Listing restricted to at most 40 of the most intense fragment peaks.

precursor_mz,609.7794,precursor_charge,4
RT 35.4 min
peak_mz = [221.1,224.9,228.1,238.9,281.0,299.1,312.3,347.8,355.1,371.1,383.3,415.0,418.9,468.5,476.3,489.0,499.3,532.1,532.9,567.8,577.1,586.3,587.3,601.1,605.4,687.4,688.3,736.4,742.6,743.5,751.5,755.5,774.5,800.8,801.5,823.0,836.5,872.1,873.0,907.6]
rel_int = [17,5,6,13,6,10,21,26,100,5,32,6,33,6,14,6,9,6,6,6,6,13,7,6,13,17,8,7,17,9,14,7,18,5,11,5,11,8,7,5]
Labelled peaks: y4 (499.3), y5 +S (586.3), y12^2 (687.4), y13^2 +Q (751.5), y14^2 +V (800.8), y16^2 +AA (872.1), b5 (476.3), b5^2 (238.9), b6^2 +F (312.3), b7^2 +A (347.8), b8^2 +A (383.3), b9^2 +A (418.9), b11^3 +VQ (355.1), b12^2 +A (567.8), b15^2 or y13-H2O^2 (742.6), b9 or y15^2 (836.5), y5+i (587.3)
First choice: HSGGHFAAAVQAMDCETHSPQVR (very strong)
PTMs: none
Chemical formula: C101H154N34O33S2
Monoisotopic mass: 2435.0859 Da
Precursor mass error: +1.1 ppm
Share of listed intensity explained: 66%
Bond coverage: 10 of 22
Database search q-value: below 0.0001
Observed mass: 2435.088 Da

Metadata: Sample species: Mus musculus. Digested with trypsin. The fragmentation method was HCD, and the measurements were made on Orbitrap Fusion. MS2 resolution: low (0.5 m/z tolerance).